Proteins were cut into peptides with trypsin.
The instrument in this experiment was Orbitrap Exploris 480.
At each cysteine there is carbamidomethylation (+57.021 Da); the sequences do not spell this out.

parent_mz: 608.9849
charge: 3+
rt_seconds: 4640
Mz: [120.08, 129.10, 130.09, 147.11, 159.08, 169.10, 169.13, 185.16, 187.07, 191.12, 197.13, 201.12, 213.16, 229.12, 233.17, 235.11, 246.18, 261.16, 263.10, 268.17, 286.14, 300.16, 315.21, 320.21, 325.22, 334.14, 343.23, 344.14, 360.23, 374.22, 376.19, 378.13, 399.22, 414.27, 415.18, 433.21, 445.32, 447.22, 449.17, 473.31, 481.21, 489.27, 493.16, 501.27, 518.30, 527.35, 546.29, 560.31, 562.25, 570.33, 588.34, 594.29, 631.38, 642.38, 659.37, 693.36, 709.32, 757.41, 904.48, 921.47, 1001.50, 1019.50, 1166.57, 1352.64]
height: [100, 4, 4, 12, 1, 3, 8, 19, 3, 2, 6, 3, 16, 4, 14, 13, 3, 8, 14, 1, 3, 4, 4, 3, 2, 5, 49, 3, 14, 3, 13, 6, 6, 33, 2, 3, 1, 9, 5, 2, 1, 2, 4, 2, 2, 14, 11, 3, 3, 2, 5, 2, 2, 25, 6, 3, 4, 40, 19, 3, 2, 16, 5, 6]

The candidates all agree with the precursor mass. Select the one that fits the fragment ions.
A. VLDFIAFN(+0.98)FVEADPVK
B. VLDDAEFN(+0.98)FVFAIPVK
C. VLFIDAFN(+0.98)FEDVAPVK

Option C. Ion matches (b and y): 11 for A, 6 for B and 15 for C.

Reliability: probable
Peak labels:
m/z 120.08: F immonium
m/z 129.10: y1-H2O
m/z 130.09: y1-NH3
m/z 147.11: y1
m/z 159.08: internal-DA-CO
m/z 169.10: internal-AP
m/z 169.13: internal-PV-CO
m/z 185.16: a2
m/z 187.07: internal-DA
m/z 197.13: internal-PV
m/z 201.12: internal-ID-CO
m/z 213.16: b2
m/z 229.12: internal-ID
m/z 233.17: internal-LF-CO
m/z 235.11: internal-FN(+0.98)-CO
m/z 246.18: y2
m/z 261.16: internal-LF
m/z 263.10: internal-FN(+0.98)
m/z 268.17: internal-VAP
m/z 286.14: internal-DVA
m/z 300.16: internal-IDA
m/z 325.22: y3-H2O
m/z 334.14: internal-DAF
m/z 343.23: y3
m/z 344.14: internal-EDV
m/z 360.23: b3
m/z 376.19: internal-FID
m/z 414.27: y4
m/z 415.18: internal-EDVA
m/z 445.32: a4
m/z 447.22: internal-FIDA
m/z 449.17: internal-DAFN(+0.98)
m/z 473.31: b4
m/z 481.21: internal-AFN(+0.98)F
m/z 489.27: internal-LFID
m/z 570.33: b5-H2O
m/z 588.34: b5
m/z 631.38: a6
m/z 659.37: b6
m/z 757.41: y7
m/z 904.48: y8
m/z 921.47: b8
m/z 1001.50: y9-H2O
m/z 1019.50: y9
m/z 1166.57: y10
m/z 1352.64: y12